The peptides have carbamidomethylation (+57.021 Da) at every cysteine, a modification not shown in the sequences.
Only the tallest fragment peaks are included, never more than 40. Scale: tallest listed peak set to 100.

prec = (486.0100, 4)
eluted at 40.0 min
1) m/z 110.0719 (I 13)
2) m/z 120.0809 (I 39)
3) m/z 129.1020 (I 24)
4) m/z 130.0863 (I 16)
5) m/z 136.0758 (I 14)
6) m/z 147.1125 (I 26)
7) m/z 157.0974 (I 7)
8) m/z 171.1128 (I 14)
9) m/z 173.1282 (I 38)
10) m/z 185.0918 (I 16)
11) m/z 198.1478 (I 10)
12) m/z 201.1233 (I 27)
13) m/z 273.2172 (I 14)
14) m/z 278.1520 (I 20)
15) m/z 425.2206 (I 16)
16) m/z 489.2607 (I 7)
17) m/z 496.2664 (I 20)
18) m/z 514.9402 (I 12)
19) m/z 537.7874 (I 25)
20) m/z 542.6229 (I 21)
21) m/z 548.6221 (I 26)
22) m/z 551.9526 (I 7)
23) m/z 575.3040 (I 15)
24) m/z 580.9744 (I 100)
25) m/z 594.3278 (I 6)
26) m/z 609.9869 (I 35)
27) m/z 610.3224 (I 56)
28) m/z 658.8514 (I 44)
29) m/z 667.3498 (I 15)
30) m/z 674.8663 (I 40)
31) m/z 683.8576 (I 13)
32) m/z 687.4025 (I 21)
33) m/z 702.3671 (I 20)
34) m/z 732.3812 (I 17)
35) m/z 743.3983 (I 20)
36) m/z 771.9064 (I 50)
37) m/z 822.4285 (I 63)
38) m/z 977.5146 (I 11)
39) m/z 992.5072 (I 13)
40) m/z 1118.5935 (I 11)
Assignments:
m/z 147.11: y1
m/z 278.15: y2
m/z 425.22: y3
m/z 667.35: y5
m/z 992.51: y8
m/z 674.87: y11 2+
m/z 743.40: y12 2+
m/z 771.91: y13 2+
m/z 514.94: y13 3+
m/z 822.43: y14 2+
m/z 548.62: y14 3+
m/z 580.97: y15 3+
m/z 609.99: y16 3+
m/z 201.12: b2
m/z 129.10: y1-H2O
m/z 130.09: y1-NH3
m/z 173.13: a2
m/z 157.10: int SP-CO
m/z 185.09: int SP
m/z 110.07: H immonium
m/z 120.08: F immonium
m/z 610.32: y16 3+ isotope
Hits: {"ISPTGHSLRPLDLEFMK": "near certain"}
Bond coverage: 11 of 16; Protein: Neuronal-specific septin-3 (SEPTIN3, Q9UH03); Taxon: Homo sapiens; Neutral mass: 1940.011 Da

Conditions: Sample organism: Homo sapiens. Fragmentation was done with HCD.